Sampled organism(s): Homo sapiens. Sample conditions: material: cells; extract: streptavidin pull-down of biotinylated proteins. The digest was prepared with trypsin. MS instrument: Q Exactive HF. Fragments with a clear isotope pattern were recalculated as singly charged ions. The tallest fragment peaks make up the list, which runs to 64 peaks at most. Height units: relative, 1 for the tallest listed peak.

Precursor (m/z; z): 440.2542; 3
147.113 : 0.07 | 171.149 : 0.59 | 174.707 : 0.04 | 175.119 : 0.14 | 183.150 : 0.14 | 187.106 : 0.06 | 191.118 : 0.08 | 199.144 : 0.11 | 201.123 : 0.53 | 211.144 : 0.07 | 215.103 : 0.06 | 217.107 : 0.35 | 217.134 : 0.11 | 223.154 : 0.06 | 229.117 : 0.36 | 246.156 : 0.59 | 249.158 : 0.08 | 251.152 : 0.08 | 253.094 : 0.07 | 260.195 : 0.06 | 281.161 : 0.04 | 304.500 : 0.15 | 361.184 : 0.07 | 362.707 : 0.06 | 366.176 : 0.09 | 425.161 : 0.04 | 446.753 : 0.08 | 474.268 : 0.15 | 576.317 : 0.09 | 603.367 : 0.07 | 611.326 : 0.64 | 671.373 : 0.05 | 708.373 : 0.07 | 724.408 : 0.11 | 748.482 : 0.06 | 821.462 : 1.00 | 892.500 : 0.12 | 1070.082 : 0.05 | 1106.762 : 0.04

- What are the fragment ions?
  171.149 a2; 175.119 y1; 183.150 PL-CO internal; 187.106 VD-CO internal; 199.144 b2; 201.123 DL-CO internal; 211.144 PL internal; 215.103 VD internal; 223.154 LH-CO internal; 229.117 DL internal; 246.156 y2; 251.152 LH internal; 361.184 y3; 362.707 y6 2+; 366.176 HLD internal; 446.753 y8 2+; 474.268 y4; 576.317 PLHLD internal; 611.326 y5; 724.408 y6; 821.462 y7; 892.500 y8

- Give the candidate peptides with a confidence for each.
  VVDLAPLHLDAR 99%

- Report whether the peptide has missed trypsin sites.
  It has none.

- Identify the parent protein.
  General transcription factor 3C polypeptide 3 (GTF3C3, Q9Y5Q9), residues 482 to 493.

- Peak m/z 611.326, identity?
  m/z 611.326 is labelled y5, which refers to the last 5 residues (HLDAR), charge 1+.